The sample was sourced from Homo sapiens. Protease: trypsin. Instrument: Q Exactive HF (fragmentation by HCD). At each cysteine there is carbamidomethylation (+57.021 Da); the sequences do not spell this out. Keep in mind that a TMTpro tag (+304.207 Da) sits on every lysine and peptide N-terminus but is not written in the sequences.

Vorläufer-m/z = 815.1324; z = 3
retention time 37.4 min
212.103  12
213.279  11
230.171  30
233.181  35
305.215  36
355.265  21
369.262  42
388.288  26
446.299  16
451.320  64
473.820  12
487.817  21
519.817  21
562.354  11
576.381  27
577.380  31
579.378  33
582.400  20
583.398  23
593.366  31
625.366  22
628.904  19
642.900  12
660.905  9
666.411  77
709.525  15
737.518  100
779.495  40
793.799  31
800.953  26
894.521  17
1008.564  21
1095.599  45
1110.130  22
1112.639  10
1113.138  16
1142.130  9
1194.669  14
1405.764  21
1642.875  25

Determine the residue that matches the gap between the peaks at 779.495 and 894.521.
Taking the difference yields 115.026, in agreement with aspartate (D), residue mass 115.027.

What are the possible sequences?
KPGM[Oxidation]PNVSNDLSQK
Confidence: high, 99%

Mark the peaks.
212.103 [internal PN]; 305.215 [cleaved tag]; 369.262 [b1 2+]; 446.299 [b3 2+]; 451.320 [y1]; 519.817 [b4 2+]; 562.354 [y2-NH3]; 579.378 [y2]; 625.366 [b6 2+]; 666.411 [y3]; 709.525 [a1]; 737.518 [b1]; 779.495 [y4]; 793.799 [prec-CH4SO 3+]; 894.521 [y5]; 1008.564 [y6]; 1095.599 [y7]; 1194.669 [y8]; 1405.764 [y10]; 1642.875 [y13-CH4SO]

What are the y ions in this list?
y1, y2, y3, y4, y5, y6, y7, y8 and y10.

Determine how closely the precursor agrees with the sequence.
Compared with the calculated m/z (815.1314), the error amounts to +1.3 ppm.

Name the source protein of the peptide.
Histone acetyltransferase p300 (EP300, Q09472), residues 1570 to 1583.

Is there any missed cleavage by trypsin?
Zero missed sites.